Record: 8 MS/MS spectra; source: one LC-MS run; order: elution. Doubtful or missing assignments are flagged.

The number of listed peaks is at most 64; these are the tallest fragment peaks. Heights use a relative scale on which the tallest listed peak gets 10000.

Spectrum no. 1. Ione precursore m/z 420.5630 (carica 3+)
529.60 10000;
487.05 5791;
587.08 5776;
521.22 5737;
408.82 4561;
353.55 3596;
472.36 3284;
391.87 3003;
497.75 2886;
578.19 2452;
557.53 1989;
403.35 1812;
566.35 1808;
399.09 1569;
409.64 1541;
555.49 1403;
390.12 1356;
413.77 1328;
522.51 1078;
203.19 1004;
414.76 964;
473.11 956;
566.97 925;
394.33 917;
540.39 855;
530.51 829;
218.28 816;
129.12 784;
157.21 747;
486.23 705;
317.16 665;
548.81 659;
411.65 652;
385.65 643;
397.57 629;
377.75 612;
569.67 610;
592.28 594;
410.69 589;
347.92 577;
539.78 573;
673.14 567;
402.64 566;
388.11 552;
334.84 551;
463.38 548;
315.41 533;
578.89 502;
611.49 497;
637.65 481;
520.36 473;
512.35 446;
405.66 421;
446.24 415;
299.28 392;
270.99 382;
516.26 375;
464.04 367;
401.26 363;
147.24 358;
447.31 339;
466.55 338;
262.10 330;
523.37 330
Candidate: SN(+0.98)NFQKPKPAK
Certainty: 90%
Alternatives: SNN(+0.98)FQKPKPAK 10%
Intensity explained: 40%
Fragment annotation (first sequence): y1 (147.24) | b2 (203.19) | y2 (218.28) | b3 (317.16) | y6^2 (334.84) | y9^3 (353.55) | y10^3 (391.87) | y7^2 (399.09) | y8^2 (472.36) | b8^2 (473.11) | y9^2 (529.60) | y5 (540.39) | b10^2 (557.53) | y10^2 (587.08) | b5 (592.28)

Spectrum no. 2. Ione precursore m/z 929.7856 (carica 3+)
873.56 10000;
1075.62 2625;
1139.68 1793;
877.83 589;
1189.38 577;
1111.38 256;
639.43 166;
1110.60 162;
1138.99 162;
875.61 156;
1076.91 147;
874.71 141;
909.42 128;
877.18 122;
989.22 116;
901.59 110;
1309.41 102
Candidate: GIP(+15.99)GAVGAP(+15.99)GPAGASGDRGEAGAAGPSGP(+15.99)AGPR
Certainty: 10%
Alternatives: GIP(+15.99)GAVGAP(+15.99)GPAGASGDRGEAGAAGPSGPAGP(+15.99)R 10%; GIP(+15.99)GAVGAP(+15.99)GPAGASGDRGEAGAAGP(+15.99)SGPAGPR 10%; none of these 70%
Fragment annotation (first sequence): y31^3 (873.56) | y20^2 (877.83)

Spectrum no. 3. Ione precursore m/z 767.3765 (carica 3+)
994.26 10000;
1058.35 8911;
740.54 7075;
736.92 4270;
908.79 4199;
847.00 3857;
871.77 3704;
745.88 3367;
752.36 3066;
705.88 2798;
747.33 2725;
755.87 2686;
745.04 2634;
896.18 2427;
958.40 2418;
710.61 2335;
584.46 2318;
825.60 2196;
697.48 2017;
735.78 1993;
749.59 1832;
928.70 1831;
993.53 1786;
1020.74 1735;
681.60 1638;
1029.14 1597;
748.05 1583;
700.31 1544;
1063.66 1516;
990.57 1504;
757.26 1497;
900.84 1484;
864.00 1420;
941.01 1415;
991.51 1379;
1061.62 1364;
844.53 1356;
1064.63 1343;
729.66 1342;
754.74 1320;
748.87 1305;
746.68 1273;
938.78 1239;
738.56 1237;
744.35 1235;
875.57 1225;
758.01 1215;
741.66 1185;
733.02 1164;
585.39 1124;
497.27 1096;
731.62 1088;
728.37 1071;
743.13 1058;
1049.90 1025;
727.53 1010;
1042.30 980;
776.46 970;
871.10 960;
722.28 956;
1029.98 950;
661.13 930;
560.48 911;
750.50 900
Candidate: K(+57.02)KMEGDLNEMEIQLSHANR
Certainty: 40%
Alternatives: KK(+57.02)MEGDLNEMEIQLSHANR 25%; (+57.02)-KKMEGDLNEMEIQLSHANR 15%; none of these 20%
Fragment annotation (first sequence): y4 (497.27) | y5 (584.46) | y5+i (585.39) | y6 (697.48) | b12^2 (738.56) | y7 (825.60) | y15^2 (864.00) | y16^2 (928.70) | y8 (938.78) | y17^2 (994.26) | y18^2 (1058.35) | b18^2 (1063.66)

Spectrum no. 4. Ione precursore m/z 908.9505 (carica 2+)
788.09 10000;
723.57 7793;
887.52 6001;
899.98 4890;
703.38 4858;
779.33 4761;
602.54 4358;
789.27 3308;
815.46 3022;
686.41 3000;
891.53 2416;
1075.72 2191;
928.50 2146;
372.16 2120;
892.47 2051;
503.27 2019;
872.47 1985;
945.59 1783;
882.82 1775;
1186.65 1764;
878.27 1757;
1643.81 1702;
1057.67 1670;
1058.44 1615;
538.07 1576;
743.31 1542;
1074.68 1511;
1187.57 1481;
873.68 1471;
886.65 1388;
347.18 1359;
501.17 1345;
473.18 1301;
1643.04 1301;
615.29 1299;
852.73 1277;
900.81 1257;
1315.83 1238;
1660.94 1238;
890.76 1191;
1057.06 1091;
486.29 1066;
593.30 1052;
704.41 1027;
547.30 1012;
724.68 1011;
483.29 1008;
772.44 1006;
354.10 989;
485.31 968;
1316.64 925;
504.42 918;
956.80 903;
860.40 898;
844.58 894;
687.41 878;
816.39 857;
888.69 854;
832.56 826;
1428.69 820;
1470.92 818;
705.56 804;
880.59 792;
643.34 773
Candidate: IEELEEELEAERTAR
Certainty: 45%
Alternatives: IEELEEEIEAERATR 40%; none of these 15%
Fragment annotation (first sequence): y3 (347.18) | b3-18 (354.10) | b3 (372.16) | y8^2 (473.18) | b4 (485.31) | y4-17 (486.29) | y4 (503.27) | y4+i (504.42) | y9^2 (538.07) | y10^2 (602.54) | y5-17 (615.29) | y6 (703.38) | y6+i (704.41) | y12^2 (723.57) | b6 (743.31) | y13^2 (788.09) | y7 (832.56) | b7 (872.47) | p-18^2 (899.98) | y8-17 (928.50) | y8 (945.59) | y9 (1074.68) | y12-17 (1428.69)

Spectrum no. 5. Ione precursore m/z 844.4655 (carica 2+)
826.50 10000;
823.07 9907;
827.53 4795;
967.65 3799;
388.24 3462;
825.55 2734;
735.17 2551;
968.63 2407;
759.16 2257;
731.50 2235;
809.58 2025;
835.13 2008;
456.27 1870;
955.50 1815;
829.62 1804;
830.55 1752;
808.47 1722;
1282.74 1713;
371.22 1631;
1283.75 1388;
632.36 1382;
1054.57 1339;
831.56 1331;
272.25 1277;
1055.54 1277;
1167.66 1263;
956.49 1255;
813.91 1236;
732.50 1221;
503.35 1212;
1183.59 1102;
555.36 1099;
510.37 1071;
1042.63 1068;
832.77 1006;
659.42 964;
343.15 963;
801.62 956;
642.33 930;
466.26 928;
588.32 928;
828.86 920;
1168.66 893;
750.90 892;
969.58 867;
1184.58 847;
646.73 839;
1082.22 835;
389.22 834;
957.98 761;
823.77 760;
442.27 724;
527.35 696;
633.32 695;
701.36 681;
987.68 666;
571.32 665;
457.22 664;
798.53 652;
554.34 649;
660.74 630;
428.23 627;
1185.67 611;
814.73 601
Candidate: SKQLEDELVSLQK(+43.01)K
Certainty: 15%
Alternatives: SKQLEDELVSLQKK(+43.01) 10%; none of these 75%
Fragment annotation (first sequence): y3-18 (428.23) | b6 (701.36) | y8 (987.68) | b9 (1042.63)

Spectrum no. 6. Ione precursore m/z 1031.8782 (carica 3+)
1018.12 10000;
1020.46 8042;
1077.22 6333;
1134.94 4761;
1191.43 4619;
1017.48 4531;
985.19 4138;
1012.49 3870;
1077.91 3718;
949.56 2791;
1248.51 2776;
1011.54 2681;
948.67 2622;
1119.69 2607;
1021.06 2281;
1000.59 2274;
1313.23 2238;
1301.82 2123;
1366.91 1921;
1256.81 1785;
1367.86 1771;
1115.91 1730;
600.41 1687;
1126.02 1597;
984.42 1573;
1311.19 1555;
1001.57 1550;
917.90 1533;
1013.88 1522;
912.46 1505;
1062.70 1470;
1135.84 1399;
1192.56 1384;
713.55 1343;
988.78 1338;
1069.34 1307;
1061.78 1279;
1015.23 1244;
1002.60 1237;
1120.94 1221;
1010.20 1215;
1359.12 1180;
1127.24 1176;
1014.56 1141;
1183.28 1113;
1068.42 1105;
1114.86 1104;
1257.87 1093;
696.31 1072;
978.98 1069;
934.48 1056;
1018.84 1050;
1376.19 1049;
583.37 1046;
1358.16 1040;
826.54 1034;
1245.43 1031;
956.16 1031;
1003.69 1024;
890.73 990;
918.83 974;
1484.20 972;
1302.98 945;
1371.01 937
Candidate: (+43.01)-VAEQELLDASERVQLLHTQNTSLINTK
Certainty: 35%
Alternatives: none of these 65%
Fragment annotation: b5-17 (583.37) | b5 (600.41) | b6-17 (696.31) | b6 (713.55) | b7 (826.54) | y8 (890.73) | y9-18 (1000.59) | y9-18+i (1001.57) | b9 (1012.49) | y19^2 (1077.22) | y10 (1119.69) | y20^2 (1134.94) | y21^2 (1191.43) | y11 (1256.81) | y11+i (1257.87) | b24^2 (1366.91) | y24^2 (1376.19)

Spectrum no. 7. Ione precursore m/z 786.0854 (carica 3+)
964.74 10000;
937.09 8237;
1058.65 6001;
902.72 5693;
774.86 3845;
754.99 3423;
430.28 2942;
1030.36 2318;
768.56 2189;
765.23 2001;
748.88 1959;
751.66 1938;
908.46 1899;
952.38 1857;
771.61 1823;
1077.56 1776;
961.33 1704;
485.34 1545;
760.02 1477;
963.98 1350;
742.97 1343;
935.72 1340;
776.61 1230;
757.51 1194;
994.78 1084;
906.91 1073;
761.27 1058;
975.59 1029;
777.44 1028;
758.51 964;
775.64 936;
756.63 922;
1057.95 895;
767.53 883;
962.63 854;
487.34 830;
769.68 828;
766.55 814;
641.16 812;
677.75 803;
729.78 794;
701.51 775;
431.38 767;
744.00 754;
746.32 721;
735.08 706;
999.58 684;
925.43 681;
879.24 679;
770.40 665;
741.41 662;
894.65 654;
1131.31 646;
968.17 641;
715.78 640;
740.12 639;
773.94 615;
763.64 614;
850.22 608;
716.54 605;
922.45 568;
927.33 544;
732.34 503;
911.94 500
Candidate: LKGADPEDVITGAFK(+57.02)VLDPEGK
Certainty: 25%
Alternatives: LKGADPEDVITGAFKVLD(+57.02)PEGK 5%; none of these 70%
Fragment annotation (first sequence): y4 (430.28) | y4+i (431.38) | b5 (485.34) | y7 (757.51) | b16^2 (850.22) | b17^2 (906.91) | b9-17 (908.46) | b9 (925.43) | b18^2 (963.98) | y20^2 (1057.95)

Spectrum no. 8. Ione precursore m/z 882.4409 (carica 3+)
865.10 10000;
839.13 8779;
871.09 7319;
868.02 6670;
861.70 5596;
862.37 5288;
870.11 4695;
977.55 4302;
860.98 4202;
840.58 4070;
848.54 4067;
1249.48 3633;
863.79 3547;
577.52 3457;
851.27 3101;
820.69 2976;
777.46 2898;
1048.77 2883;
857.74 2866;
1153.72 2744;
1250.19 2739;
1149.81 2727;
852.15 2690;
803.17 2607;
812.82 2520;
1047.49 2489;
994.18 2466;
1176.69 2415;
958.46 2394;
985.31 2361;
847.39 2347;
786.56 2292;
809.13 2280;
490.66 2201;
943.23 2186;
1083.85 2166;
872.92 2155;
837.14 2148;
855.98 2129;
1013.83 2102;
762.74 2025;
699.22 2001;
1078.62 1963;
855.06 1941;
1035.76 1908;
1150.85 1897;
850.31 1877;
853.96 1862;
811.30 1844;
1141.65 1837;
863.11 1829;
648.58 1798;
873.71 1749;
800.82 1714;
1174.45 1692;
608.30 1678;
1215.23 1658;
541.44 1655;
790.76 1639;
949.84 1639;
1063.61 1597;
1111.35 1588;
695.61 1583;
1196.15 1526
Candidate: (+43.01)-SSVKTLAYLFSGAQTAEAEASSGGAAK
Certainty: 55%
Alternatives: SSVK(+43.01)TLAYLFSGAQTAEAEASSGGAAK 5%; none of these 40%
Fragment annotation (first sequence): y7 or b10^2 (577.52) | y8 (648.58) | y9 (777.46) | y18^2 (820.69) | y10 (848.54) | y11 (977.55) | y21^2 (994.18) | b21^2 (1078.62) | b10 (1153.72) | b26^2 (1250.19)

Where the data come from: Sample: Mus musculus. The sample: strain: C57BL/6J; material: soleus muscle; treatment: hindlimb unloading. Enzymatic digestion was performed using trypsin. The measurements were made on LTQ Orbitrap Elite. Fragment masses are of low resolution, good to about 0.5 m/z.